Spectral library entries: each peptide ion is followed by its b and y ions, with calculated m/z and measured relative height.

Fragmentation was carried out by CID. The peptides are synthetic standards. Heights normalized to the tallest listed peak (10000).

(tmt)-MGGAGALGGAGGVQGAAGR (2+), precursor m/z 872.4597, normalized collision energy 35
957.486:10000 <y12>
674.349:7998 <b6>
787.433:6201 <b7>
1383.709:5098 <y18>
1070.570:4900 <y13>
1198.629:4399 <y15>
603.312:3899 <b5>
900.465:3101 <y11>
844.455:3000 <b8>
546.291:2900 <b4>
772.406:2900 <y9>
972.513:2800 <b10>
1185.625:2700 <b13>
901.476:2600 <b9>
475.254:2300 <b3>
1141.607:2200 <y14>
361.211:2100 <b1>
1086.556:2000 <b12>
1313.683:1801 <b14>
418.232:1500 <b2>
1326.687:1500 <y17>
843.443:1400 <y10>
1269.666:1400 <y16>
715.385:1300 <y8>
431.236:1200 <y5>
559.295:1200 <y6>
1029.535:1200 <b11>
1441.742:1000 <b16>
1569.801:900 <b18>
658.363:500 <y7>
450.736:400 <y11^2+>
1370.705:400 <b15>
1512.779:400 <b17>
303.178:300 <y3>
374.215:200 <y4>

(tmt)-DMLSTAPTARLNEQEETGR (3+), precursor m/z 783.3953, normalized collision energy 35
1008.499:10000 <b16^2+>
1002.494:9302 <y18^2+>
943.978:7998 <b15^2+>
750.906:7300 <b12^2+>
815.427:6001 <b13^2+>
848.439:5698 <b6>
880.432:5498 <y16^2+>
936.974:4099 <y17^2+>
1087.533:3601 <b18^2+>
719.332:3501 <y6>
345.197:2900 <b1>
476.238:2600 <b2>
879.456:2600 <b14^2+>
1075.501:2600 <y9>
589.322:2500 <b3>
333.188:2200 <y3>
637.342:2200 <b10^2+>
962.417:2200 <y8>
462.231:2100 <y4>
702.347:2000 <y12^2+>
945.491:1801 <b7>
676.354:1600 <b4>
651.823:1100 <y11^2+>
1059.023:1100 <b17^2+>
591.273:900 <y5>
693.884:900 <b11^2+>
836.916:900 <y15^2+>
1046.539:500 <b8>
616.305:400 <y10^2+>
1386.761:300 <b11>
786.392:200 <y14^2+>
1117.576:200 <b9>
360.170:100 <y6^2+>

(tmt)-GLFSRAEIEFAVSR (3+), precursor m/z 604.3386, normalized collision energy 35
725.898:10000 <b11^2+>
616.845:8999 <b9^2+>
495.782:8901 <b7^2+>
690.380:8701 <b10^2+>
579.325:7900 <y5>
775.432:5898 <b12^2+>
821.452:5601 <y7>
818.948:5400 <b13^2+>
708.367:5298 <y6>
395.742:5000 <b5^2+>
547.344:4600 <b3>
589.320:3201 <y10^2+>
552.324:2500 <b8^2+>
1021.531:2500 <y9>
432.257:1600 <y4>
400.276:1400 <b2>
475.751:1300 <y8^2+>
762.912:1200 <y13^2+>
950.494:1200 <y8>
634.376:1100 <b4>
706.370:1000 <y12^2+>
632.836:900 <y11^2+>
262.151:800 <y2>
511.269:800 <y9^2+>
287.192:700 <b1>
431.261:700 <b6^2+>
361.219:600 <y3>
790.477:600 <b5>
175.119:500 <y1>
411.229:300 <y7^2+>
861.514:200 <b6>
1450.789:200 <b11>
990.557:100 <b7>

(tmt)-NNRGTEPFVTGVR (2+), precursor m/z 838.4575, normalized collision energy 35
775.446:10000 <y7>
901.469:6602 <b6>
751.402:3301 <b12^2+>
1062.558:2800 <y10>
701.867:2500 <b11^2+>
1501.796:1700 <b12>
573.299:1100 <b8^2+>
614.357:1100 <b3>
673.357:1100 <b10^2+>
622.833:800 <b9^2+>
772.426:800 <b5>
666.855:700 <y12^2+>
1244.658:600 <b9>
344.213:500 <b1>
1145.590:500 <b8>
432.257:400 <y4>
458.256:400 <b2>
904.489:400 <y8>
1005.536:400 <y9>
1402.728:400 <b11>
499.764:300 <b7^2+>
531.325:300 <y5>
609.833:300 <y11^2+>
331.209:200 <y3>
451.238:200 <b6^2+>
671.379:200 <b4>
1345.706:200 <b10>
678.393:100 <y6>
1218.659:100 <y11>
1332.702:100 <y12>

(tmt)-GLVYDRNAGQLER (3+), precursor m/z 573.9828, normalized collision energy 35
773.415:10000 <b12^2+>
472.257:9702 <y8^2+>
777.434:4299 <b5>
652.351:3701 <b10^2+>
467.271:2200 <b6^2+>
499.344:1899 <b3>
602.326:1700 <y5>
708.893:1600 <b11^2+>
787.406:1500 <y7>
559.811:1300 <b8^2+>
175.119:1100 <y1>
400.276:900 <b2>
524.293:900 <b7^2+>
662.407:900 <b4>
673.363:900 <y6>
545.304:600 <y4>
588.322:500 <b9^2+>
660.836:500 <y11^2+>
717.378:500 <y12^2+>
417.246:400 <y3>
287.192:300 <b1>
529.771:300 <y9^2+>
611.302:300 <y10^2+>
304.162:200 <y2>

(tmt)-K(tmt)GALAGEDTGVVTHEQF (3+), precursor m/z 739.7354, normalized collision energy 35
778.956:10000 <b12^2+>
829.480:7034 <b13^2+>
600.853:6297 <b8^2+>
679.888:6297 <b10^2+>
729.422:4815 <b11^2+>
543.340:1851 <b7^2+>
661.294:1851 <y5>
715.487:1851 <b3>
898.009:1851 <b14^2+>
560.246:1482 <y4>
651.377:1482 <b9^2+>
962.531:1482 <b15^2+>
1017.500:1482 <y9>
450.308:1296 <b5^2+>
414.789:1111 <b4^2+>
358.247:926 <b3^2+>
760.362:741 <y6>
899.608:555 <b5>
916.452:555 <y8>
478.818:370 <b6^2+>
644.450:370 <b2>
828.571:370 <b4>
294.145:185 <y2>
423.187:185 <y3>
587.428:185 <b1>
815.889:185 <y16^2+>
1026.560:185 <b16^2+>
1132.527:185 <y10>
1318.591:185 <y12>
1389.628:185 <y13>

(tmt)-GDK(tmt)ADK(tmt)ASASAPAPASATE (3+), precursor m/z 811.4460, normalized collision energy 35
929.536:10000 <b13^2+>
845.491:2700 <b11^2+>
1092.615:1700 <b17^2+>
575.267:1400 <y6>
1013.580:1400 <b15^2+>
1057.096:900 <b16^2+>
473.274:800 <b5^2+>
743.357:800 <y8>
651.903:600 <b6^2+>
766.456:600 <b9^2+>
1016.060:500 <y17^2+>
945.541:400 <b5>
730.937:300 <b8^2+>
744.399:300 <y14^2+>
894.017:300 <b12^2+>
402.219:200 <b2>
687.421:200 <b7^2+>
801.912:200 <y15^2+>
830.514:200 <b4>
249.108:100 <y2>
1143.139:100 <b18^2+>
1487.790:100 <y14>

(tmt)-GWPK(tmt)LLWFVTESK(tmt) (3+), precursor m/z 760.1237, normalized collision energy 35
670.418:10000 <b7^2+>
577.379:8999 <b6^2+>
793.487:7900 <b9^2+>
693.398:6602 <y4>
743.952:5601 <b8^2+>
903.550:4399 <y11^2+>
792.466:4199 <y5>
939.535:3999 <y6>
463.308:3000 <y2>
520.836:2800 <b5^2+>
908.532:2500 <b11^2+>
1125.614:2400 <y7>
464.294:2200 <b4^2+>
592.350:2100 <y3>
844.010:1899 <b10^2+>
376.276:1600 <y1>
473.271:1500 <b2>
563.311:1500 <y7^2+>
996.590:900 <y12^2+>
952.048:800 <b12^2+>
1153.750:700 <b6>
287.192:500 <b1>
676.395:500 <y9^2+>
1040.666:500 <b5>
1238.698:500 <y8>
619.853:300 <y8^2+>
855.024:300 <y10^2+>
927.582:300 <b4>
570.324:200 <b3>
1339.829:200 <b7>
1351.782:200 <y9>
1486.897:100 <b8>
1585.966:100 <b9>

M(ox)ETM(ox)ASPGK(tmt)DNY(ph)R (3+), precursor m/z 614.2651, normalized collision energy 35
579.779:10000 <y7^2+>
782.855:5400 <y11^2+>
732.331:3501 <y10^2+>
658.814:2800 <y9^2+>
531.253:1600 <y6^2+>
623.295:1300 <y8^2+>
596.205:1000 <b5>
532.192:800 <y3>
277.085:700 <b2>
683.237:700 <b6>
647.219:500 <y4>
378.133:300 <b3>
502.742:300 <y5^2+>
525.168:300 <b4>
597.788:300 <b9^2+>
847.376:300 <y12^2+>
655.302:200 <b10^2+>
418.149:100 <y2>
833.838:100 <b12^2+>